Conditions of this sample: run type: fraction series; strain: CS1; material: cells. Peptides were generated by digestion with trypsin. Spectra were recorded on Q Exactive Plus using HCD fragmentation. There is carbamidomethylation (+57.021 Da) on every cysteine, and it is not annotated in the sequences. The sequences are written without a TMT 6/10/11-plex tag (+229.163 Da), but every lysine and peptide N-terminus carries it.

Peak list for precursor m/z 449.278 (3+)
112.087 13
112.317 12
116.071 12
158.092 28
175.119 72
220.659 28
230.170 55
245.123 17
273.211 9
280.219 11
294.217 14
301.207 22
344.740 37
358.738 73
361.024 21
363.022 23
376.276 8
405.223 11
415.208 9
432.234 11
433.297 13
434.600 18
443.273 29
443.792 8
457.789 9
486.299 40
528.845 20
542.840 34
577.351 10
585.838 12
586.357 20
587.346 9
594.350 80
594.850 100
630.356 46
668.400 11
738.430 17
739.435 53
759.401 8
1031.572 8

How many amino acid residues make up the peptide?
Number of residues: 8.

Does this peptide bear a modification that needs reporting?
No, nothing to report.

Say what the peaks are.
175.119 is y1 | 630.356 is y6 | 759.401 is y7 | 294.217 is b1²⁺ | 358.738 is b2²⁺ | 457.789 is b4²⁺ | 486.299 is b5²⁺ | 542.840 is b6²⁺ | 586.357 is b7²⁺ | 158.092 is y1-NH3 | 245.123 is y2-NH3 | 577.351 is b7-H2O²⁺ | 443.273 is p-H2O³⁺ | 112.087 is immonium R-NH3 | 230.170 is intact tag

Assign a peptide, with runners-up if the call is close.
* KEPTGLSR (prob. 0.99)